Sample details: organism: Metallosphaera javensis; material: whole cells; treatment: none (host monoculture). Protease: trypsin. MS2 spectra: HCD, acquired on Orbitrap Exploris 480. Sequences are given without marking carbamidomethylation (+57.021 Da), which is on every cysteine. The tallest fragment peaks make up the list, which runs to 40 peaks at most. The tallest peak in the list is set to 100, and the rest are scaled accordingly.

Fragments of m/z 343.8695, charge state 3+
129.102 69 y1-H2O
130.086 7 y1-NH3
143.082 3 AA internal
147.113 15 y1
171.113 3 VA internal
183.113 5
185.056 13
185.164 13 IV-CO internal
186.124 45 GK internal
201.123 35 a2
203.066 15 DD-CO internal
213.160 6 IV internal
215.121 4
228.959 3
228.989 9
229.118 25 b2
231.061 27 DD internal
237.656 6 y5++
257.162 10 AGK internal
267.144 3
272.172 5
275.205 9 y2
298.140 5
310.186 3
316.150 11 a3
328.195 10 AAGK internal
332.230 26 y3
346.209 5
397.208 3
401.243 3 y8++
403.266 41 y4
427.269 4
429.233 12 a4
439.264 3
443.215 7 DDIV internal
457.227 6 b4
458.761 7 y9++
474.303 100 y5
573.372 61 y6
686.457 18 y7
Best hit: IDDIVAAGKK
Confidence: possible, 50%
Other candidates: IDDLVAAGKK [possible, 50%]